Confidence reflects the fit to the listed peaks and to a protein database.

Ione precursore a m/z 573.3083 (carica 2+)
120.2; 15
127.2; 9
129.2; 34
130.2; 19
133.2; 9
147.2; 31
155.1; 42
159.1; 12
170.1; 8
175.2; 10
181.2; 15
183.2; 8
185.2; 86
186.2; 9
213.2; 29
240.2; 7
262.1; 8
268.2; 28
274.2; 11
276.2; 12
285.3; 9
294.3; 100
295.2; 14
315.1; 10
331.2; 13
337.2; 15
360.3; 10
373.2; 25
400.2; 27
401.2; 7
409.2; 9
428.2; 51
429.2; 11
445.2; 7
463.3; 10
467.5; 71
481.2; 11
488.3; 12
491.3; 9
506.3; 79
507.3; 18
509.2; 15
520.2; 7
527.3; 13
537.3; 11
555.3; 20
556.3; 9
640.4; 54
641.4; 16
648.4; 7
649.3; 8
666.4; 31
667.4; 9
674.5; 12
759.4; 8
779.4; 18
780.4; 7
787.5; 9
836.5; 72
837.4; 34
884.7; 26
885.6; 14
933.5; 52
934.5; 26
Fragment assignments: {"Imm-F": 120.2, "y1-H2O": 129.2, "y1": 147.2, "a2": 185.2, "b2": 213.2, "y2-H2O": 276.2, "y2": 294.3, "y3": 409.2, "y8++": 467.5, "y4-H2O": 488.3, "y4": 506.3, "y4 isotope": 507.3, "b6": 640.4, "b6 isotope": 641.4, "y5-H2O": 648.4, "y5-NH3": 649.3, "y5": 666.4, "y5 isotope": 667.4, "y6": 779.4, "y6 isotope": 780.4, "y7": 836.5, "y7 isotope": 837.4, "y8": 933.5, "y8 isotope": 934.5}
Call: VLPGLC(+57.02)PDFK
How sure: 0.99
Modified residues: carbamidomethylation on C6; Molecular formula: C53H84N12O14S; Precursor mass error: +6.1 ppm; Explained intensity: 59%; Backbone bonds with an ion: 8 of 9; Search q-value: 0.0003; Protein match: DUF2779 domain-containing protein (Tb11.02.4660, Q384Y7); Residues whose order the peaks leave open: V1-L2

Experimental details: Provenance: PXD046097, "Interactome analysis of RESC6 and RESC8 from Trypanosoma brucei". The sample comes from Trypanosoma brucei. Experimental condition: strain: procyclic form 29-13; material: mitochondrial extract; extract: streptavidin pulldown of biotinylated proteins; genotype: RESC6-TurboID, RESC14 RNAi. The proteins had been digested by trypsin. Instrument: Orbitrap Fusion Lumos, HCD. Low-resolution MS/MS; allow 0.5 m/z on fragment masses.